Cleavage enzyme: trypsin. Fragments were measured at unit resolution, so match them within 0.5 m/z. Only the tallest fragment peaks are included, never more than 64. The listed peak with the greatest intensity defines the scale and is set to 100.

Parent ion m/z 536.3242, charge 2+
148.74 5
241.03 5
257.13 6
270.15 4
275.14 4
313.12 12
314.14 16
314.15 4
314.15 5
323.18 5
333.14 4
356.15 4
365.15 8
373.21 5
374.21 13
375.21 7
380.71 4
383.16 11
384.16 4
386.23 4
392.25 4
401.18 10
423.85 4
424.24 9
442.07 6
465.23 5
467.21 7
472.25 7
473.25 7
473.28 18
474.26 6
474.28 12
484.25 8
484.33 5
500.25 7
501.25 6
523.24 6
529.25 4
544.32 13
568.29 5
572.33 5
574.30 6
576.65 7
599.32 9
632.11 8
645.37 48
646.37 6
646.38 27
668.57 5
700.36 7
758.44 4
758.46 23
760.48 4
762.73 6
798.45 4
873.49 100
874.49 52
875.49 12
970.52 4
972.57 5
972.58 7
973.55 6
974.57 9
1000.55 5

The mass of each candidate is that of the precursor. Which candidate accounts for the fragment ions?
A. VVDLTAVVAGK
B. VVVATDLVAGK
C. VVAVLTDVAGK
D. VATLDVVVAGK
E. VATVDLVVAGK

The answer is VVDLTAVVAGK, option A.

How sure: 99%
Explained peaks: 873.49 y_9, 874.49 y_9 13C, 645.37 y_7, 758.46 y_8, 473.28 y_5, 314.14 b_3, 374.21 y_4, 544.32 y_6, 599.32 b_6, 500.25 a_5, 972.58 y_10, 474.26 y_5 13C, 646.37 y_7 13C, 257.13 y_3-H2O, 323.18 y_7++, 275.14 y_3